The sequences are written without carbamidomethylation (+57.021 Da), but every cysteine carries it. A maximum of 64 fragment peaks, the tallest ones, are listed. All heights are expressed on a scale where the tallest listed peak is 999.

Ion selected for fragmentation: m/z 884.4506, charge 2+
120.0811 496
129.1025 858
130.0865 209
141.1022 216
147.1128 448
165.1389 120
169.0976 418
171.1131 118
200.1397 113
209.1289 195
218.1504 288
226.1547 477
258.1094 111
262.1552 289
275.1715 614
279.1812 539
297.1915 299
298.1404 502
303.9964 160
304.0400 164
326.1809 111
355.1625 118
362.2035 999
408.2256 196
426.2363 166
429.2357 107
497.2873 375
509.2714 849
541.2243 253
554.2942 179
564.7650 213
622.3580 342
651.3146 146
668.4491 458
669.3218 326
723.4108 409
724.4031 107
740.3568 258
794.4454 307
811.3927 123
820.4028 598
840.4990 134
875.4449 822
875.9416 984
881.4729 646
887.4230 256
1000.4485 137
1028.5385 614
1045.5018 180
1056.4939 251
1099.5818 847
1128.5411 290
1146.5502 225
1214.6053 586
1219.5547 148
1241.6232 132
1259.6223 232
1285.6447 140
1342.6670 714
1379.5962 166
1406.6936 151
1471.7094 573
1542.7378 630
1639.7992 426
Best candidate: KPAEGADAFSATLFSGAK [99%]
Modifications: none
Precursor mass error: +1.5 ppm
Intensity explained: 87%
Bonds covered: 17 of 17
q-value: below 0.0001
Stretches of unproven order: none
Assignments:
| m/z | ion |
|---|---|
| 362.2035 | y4 |
| 875.9416 | prec-17^2 |
| 129.1025 | y1-18 |
| 509.2714 | y5 |
| 1099.5818 | y11 |
| 875.4449 | prec-18^2 |
| 1342.6670 | y14 |
| 881.4729 | y9 |
| 1542.7378 | y16 |
| 275.1715 | y3 |
| 1028.5385 | y10 |
| 820.4028 | y17^2 |
| 1214.6053 | y12 |
| 1471.7094 | y15 |
| 279.1812 | b3-18 |
| 298.1404 | internal-PAE |
| 120.0811 | immonium F |
| 226.1547 | b2 |
| 147.1128 | y1 |
| 1639.7992 | y17 |
| 169.0976 | internal-PA |
| 723.4108 | y7 |
| 622.3580 | y6 |
| 669.3218 | b7 |
| 794.4454 | y8 |
| 297.1915 | b3 |
| 1128.5411 | b12-18 |
| 218.1504 | y2 |
| 740.3568 | b8 |
| 887.4230 | b9 |
| 541.2243 | internal-PAEGAD |
| 1259.6223 | b13 |
| 1146.5502 | b12 |
| 141.1022 | internal-PA-28 |
| 564.7650 | b12-18^2 |
| 130.0865 | y1-17 |
| 408.2256 | b4-18 |
| 209.1289 | b2-17 |
| 1045.5018 | b11 |
| 554.2942 | b6 |
| 426.2363 | b4 |
| 1406.6936 | b14 |
| 651.3146 | b7-18 |
| 1285.6447 | y13 |
| 1241.6232 | b13-18 |
| 811.3927 | b17^2 |
| 355.1625 | internal-PAEG |
| 200.1397 | y2-18 |
| 258.1094 | internal-AEG |

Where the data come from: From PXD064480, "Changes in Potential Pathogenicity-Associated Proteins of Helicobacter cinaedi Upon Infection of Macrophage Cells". Species: Helicobacter cinaedi CCUG 18818 = ATCC BAA-847. The peptides come from proteins digested with trypsin. Acquired on Q Exactive HF.